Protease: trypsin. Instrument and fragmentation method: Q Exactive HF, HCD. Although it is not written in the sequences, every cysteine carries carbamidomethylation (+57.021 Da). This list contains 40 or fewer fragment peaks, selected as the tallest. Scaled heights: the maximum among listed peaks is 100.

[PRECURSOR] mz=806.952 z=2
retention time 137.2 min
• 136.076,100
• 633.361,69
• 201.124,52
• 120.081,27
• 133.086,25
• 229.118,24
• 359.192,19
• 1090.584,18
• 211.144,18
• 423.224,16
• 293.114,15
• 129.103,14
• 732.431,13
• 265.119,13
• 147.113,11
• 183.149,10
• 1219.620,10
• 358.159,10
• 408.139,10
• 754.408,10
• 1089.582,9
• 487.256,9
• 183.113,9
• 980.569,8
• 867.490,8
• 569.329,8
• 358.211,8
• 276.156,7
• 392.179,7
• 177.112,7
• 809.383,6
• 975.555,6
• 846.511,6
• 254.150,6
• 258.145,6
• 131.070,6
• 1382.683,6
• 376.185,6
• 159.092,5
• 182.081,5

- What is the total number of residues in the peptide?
  The peptide is 15 residues long.

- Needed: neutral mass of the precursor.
  It is 1611.889 Da, since (m/z − 1.00728) × 2 gives that value.

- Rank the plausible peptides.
  LSAFDVILGQPIPDK, confident

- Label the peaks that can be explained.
  - Imm-F, 120.081
- y1-H2O, 129.103
- y1, 147.113
- b2-H2O, 183.113
- b2, 201.124
- b3-H2O, 254.150
- y3, 359.192
- internal PIPD, 423.224
- y5, 569.329
- y7, 754.408
- y8, 867.490
- y9, 980.569

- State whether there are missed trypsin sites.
  None were missed.

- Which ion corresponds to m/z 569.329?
  Identity of m/z 569.329: y5 - the last 5 residues (PIPDK), charge 1+.